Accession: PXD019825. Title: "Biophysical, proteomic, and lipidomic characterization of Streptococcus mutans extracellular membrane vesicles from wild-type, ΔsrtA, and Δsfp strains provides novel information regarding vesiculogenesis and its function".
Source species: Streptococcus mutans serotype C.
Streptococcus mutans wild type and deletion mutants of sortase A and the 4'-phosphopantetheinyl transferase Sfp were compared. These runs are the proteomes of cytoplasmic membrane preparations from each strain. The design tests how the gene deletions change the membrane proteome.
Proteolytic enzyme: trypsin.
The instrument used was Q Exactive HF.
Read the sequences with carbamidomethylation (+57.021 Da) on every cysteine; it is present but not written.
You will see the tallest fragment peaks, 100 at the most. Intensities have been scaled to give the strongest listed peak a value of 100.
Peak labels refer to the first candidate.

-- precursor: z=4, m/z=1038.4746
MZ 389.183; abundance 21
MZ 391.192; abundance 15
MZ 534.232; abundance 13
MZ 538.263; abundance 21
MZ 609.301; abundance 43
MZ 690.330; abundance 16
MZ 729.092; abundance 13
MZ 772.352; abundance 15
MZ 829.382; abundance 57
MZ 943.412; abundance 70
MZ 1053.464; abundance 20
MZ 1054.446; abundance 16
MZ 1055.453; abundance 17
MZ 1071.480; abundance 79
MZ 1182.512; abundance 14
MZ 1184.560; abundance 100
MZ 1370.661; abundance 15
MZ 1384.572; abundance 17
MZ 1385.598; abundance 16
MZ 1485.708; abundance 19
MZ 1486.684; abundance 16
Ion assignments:
- y3 +TDR, 391.192
- y4 +F, 538.263
- y5 +A, 609.301
- y6 +Y, 772.352
- y7 +G, 829.382
- y8 +N, 943.412
- y9 +Q, 1071.480
- y10 +I, 1184.560
- y12 +SV, 1370.661
- y13 +D, 1485.708
- b4, 534.232
- b6 +GV, 690.330
- b9 +TDF, 1053.464
- b10 +E, 1182.512
- b12 +MA, 1384.572
- y9-NH3, 1054.446
- internal PQY, 389.183
- y9-NH3 isotope, 1055.453
Ranking:
  FAEWGVTDFEMAPQYVSSTDGSFLDSVIQNGYAFTDR | fairly confident
Modifications: none; Precursor error: +2.8 ppm; Share of listed intensity explained: 93%; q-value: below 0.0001; Precursor neutral mass: 4149.869 Da